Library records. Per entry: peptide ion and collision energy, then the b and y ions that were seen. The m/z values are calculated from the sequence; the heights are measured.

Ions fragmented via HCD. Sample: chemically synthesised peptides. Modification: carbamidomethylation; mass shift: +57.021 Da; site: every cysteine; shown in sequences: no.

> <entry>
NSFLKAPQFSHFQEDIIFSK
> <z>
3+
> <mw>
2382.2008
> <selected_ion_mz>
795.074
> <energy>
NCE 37
mz	INTENSITY (%)	label
147.11	37	y1
202.08	48	b2
234.14	82	y2
349.15	100	b3
381.21	59	y3
462.23	14	b4
494.30	18	y4
590.33	4	b5
607.38	12	y5
632.32	5	y10++
661.37	16	b6
749.37	5	y12++
766.89	5	b13++
861.93	20	y14++
888.92	23	b15++
979.51	9	y8
1126.58	16	y9
1350.67	6	y11

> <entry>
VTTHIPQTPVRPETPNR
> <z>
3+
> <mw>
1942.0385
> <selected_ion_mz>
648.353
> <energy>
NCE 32
mz	INTENSITY (%)	label
175.12	4	y1
201.12	2	b2
244.13	1	y4++
357.18	2	y6++
439.23	11	b4
487.26	3	y4
488.27	1	b9++
533.29	2	y9++
552.31	8	b5
583.82	1	y10++
647.85	1	y11++
696.37	100	y12++
713.36	2	y6
752.92	21	y13++
821.44	8	y14++
871.97	6	y15++
922.49	1	y16++

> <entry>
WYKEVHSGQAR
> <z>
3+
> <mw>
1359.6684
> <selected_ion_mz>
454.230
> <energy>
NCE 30
mz	INTENSITY (%)	label
175.12	11	y1
246.16	4	y2
259.64	1	y5++
328.17	29	y6++
350.15	3	b2
374.21	3	y3
377.70	16	y7++
422.21	4	b6++
431.24	29	y4
442.22	20	y8++
465.73	1	b7++
506.27	62	y9++
518.27	100	y5
558.27	1	b9++
587.80	53	y10++
607.29	6	b4
655.33	49	y6
706.36	1	b5
754.40	25	y7
883.44	31	y8

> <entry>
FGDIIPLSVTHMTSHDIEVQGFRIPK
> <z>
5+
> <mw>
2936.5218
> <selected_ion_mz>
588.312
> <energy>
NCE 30
mz	INTENSITY (%)	label
147.11	24	y1
205.10	37	b2
244.17	30	y2
320.12	89	b3
423.25	23	y7++
433.21	34	b4
472.79	9	y8++
480.26	10	y12+++
537.31	4	y9++
546.29	25	b5
593.85	11	y10++
632.32	20	y16+++
643.34	4	b6
651.36	14	y11++
656.34	5	b12++
666.01	16	y17+++
699.03	4	y18+++
719.89	4	y12++
728.04	53	y19+++
763.41	9	y13++
765.74	33	y20+++
798.09	100	y21+++
813.93	17	y14++
835.78	9	y22+++
845.50	42	y7
879.45	21	y15++
944.57	16	y8
947.98	12	y16++
998.51	17	y17++
1073.61	14	y9
1091.56	21	y19++

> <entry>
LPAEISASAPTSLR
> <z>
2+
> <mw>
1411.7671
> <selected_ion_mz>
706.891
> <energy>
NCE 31
mz	INTENSITY (%)	label
175.12	5	y1
211.14	15	b2
282.18	10	b3
288.20	1	y2
375.24	1	y3
411.22	50	b4
524.31	7	b5
573.34	21	y5
611.34	3	b6
644.37	14	y6
650.35	19	y13++
682.38	1	b7
731.40	30	y7
802.44	30	y8
840.45	1	b9
889.47	100	y9
1002.56	42	y10
1131.60	21	y11
1202.64	30	y12
1299.69	4	y13

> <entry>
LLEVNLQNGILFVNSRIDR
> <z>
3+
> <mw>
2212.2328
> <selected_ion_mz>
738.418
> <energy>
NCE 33
mz	INTENSITY (%)	label
175.12	71	y1
227.18	100	b2
356.22	48	b3
645.37	45	y11++
702.39	51	y12++
766.42	81	y13++
822.96	67	y14++
879.98	85	y15++
929.52	96	y16++
994.04	100	y17++
1094.62	46	b10

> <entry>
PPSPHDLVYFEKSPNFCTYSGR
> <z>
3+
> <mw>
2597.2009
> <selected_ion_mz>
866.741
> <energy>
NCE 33
mz	INTENSITY (%)	label
175.12	8	y1
195.11	5	b2
282.14	11	b3
316.15	8	b6++
319.17	5	y3
372.69	9	b7++
422.22	11	b8++
482.24	5	y4
503.75	7	b9++
516.26	4	b5
551.24	14	y9++
577.29	3	b10++
583.28	11	y5
594.76	3	y10++
631.28	20	b6
658.81	7	y11++
705.86	3	b12++
743.31	16	y6
744.37	11	b7
749.37	18	b13++
843.44	31	b8
878.39	3	y14++
890.38	20	y7
1004.43	16	y8
1006.50	21	b9
1101.48	100	y9
1110.51	4	y18++
1153.57	14	b10
1188.51	54	y10
1282.61	16	b11
1316.61	12	y11
1410.71	4	b12
1445.65	8	y12
1592.72	3	y13
1755.78	3	y14

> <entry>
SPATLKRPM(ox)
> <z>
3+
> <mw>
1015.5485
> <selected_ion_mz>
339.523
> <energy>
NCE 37
mz	INTENSITY (%)	label
166.05	25	y1
185.09	16	b2
263.11	41	y2
330.70	15	y5++
381.22	11	y6++
416.74	10	y7++
419.21	40	y3
547.30	100	y4
660.39	41	y5
761.43	20	y6
832.47	13	y7

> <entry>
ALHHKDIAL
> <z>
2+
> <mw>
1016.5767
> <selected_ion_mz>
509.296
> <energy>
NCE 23
mz	INTENSITY (%)	label
132.10	7	y1
185.13	5	b2
203.14	17	y2
322.19	21	b3
351.69	8	b6++
408.23	27	b7++
417.24	72	y7++
443.75	100	b8++
459.25	5	b4
473.78	6	y8++
559.34	8	y5
587.34	3	b5
696.40	29	y6
702.37	6	b6
815.45	20	b7
833.46	9	y7
886.49	9	b8

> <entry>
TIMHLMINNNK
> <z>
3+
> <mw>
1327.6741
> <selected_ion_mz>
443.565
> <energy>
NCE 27
mz	INTENSITY (%)	label
147.11	12	y1
215.14	21	b2
261.16	11	y2
298.66	5	b5++
364.19	6	b6++
375.20	13	y3
483.24	16	b4
489.24	46	y4
492.26	83	y8++
557.78	100	y9++
596.32	19	b5
602.33	45	y5
614.32	28	y10++
727.36	13	b6
733.37	59	y6
846.45	91	y7
983.51	12	y8

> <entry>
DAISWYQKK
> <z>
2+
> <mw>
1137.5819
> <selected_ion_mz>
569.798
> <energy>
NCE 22
mz	INTENSITY (%)	label
147.11	8	y1
187.07	20	b2
275.21	5	y2
300.16	26	b3
387.19	11	b4
403.27	4	y3
420.22	19	y6++
476.77	54	y7++
512.28	33	y8++
566.33	19	y4
736.33	3	b6
752.41	20	y5
839.44	100	y6
864.39	4	b7
952.53	12	y7
992.48	2	b8

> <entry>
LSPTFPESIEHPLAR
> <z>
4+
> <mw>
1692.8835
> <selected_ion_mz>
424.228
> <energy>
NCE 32
mz	INTENSITY (%)	label
175.12	19	y1
201.12	26	b2
228.65	27	y4++
246.16	8	y2
297.18	14	y5++
308.18	3	y8+++
359.24	13	y3
361.70	5	y6++
383.54	13	y10+++
399.22	11	b4
418.24	3	y7++
456.29	100	y4
461.76	9	y8++
498.60	2	y13+++
526.28	6	y9++
546.29	2	b5
574.81	20	y10++
593.35	32	y5
648.34	3	y11++
722.39	27	y6
835.48	3	y7
922.51	6	y8
1051.55	6	y9
1148.61	3	y10

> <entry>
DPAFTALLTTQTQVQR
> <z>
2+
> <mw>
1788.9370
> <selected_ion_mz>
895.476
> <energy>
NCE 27
mz	INTENSITY (%)	label
175.12	9	y1
213.09	7	b2
284.12	38	b3
303.18	10	y2
402.25	8	y3
431.19	22	b4
530.30	7	y4
532.24	20	b5
603.28	32	b6
631.35	20	y5
716.36	52	b7
759.41	18	y6
829.45	32	b8
860.46	42	y7
930.49	12	b9
961.51	100	y8
1074.59	77	y9
1187.67	44	y10
1258.71	35	y11
1359.76	49	y12
1506.83	9	y13
1577.86	3	y14